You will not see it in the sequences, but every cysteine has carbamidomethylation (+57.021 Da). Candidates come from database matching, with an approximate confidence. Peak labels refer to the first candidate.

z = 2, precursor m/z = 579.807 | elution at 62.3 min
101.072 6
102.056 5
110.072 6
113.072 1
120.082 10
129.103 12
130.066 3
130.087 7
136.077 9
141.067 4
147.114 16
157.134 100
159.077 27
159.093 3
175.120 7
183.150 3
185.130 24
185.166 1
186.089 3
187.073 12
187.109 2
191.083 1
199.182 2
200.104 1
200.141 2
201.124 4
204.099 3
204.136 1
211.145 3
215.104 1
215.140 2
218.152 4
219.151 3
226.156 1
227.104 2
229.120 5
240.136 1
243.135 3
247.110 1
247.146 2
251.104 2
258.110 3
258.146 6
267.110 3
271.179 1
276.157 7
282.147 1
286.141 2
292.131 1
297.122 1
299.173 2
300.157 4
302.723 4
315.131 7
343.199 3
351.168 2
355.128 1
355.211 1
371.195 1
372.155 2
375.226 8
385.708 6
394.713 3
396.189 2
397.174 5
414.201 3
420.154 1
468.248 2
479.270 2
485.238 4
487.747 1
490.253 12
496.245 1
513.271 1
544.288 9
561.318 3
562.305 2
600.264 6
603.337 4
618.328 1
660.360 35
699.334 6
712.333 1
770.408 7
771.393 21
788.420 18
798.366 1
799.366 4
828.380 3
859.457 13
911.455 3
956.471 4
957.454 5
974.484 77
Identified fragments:
m/z 147.114: y1 +K
m/z 276.157: y2 +E
m/z 375.226: y3 +V
m/z 490.253: y4 +D
m/z 603.337: y5 +L
m/z 660.360: y6 +G
m/z 788.420: y7 +Q
m/z 394.713: y7(2+)
m/z 859.457: y8 +A
m/z 974.484: y9 +N[+0.9840]
m/z 487.747: y9(2+)
m/z 544.288: y10(2+) +L
m/z 185.130: b2 +AL
m/z 300.157: b3 +N[+0.9840]
m/z 371.195: b4 +A
m/z 129.103: y1-H2O
m/z 130.087: y1-NH3
m/z 258.146: y2-H2O
m/z 770.408: y7-H2O
m/z 771.393: y7-NH3
m/z 385.708: y7-H2O(2+)
m/z 956.471: y9-H2O
m/z 957.454: y9-NH3
m/z 282.147: b3-H2O
m/z 157.134: a2
m/z 343.199: a4
m/z 159.077: internal N[+0.9840]A-CO
m/z 186.089: internal QG
m/z 187.073: internal N[+0.9840]A
m/z 187.109: internal DV-CO
m/z 200.104: internal AQ
m/z 201.124: internal LN[+0.9840]-CO
m/z 215.104: internal DV
m/z 229.120: internal LN[+0.9840]
m/z 286.141: internal GLD
m/z 299.173: internal QGL
m/z 315.131: internal N[+0.9840]AQ
m/z 372.155: internal N[+0.9840]AQG
m/z 414.201: internal QGLD
m/z 101.072: Q immonium
m/z 102.056: E immonium
Peptide: ALN[+0.9840]AQGLDVEK
P(correct): 99%
Modifications: deamidation on N3
Formula: C49H83N13O19
Matched intensity: 77%
Cleavages seen: 10 of 10
Protein's organism: Homo sapiens
Measured neutral mass: 1157.599 Da
Residues whose order the peaks leave open: none

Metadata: This one is from Homo sapiens. The sample: material: saliva; clinical group: healthy. Enzymatic digestion was performed using trypsin. Fragmentation | HCD.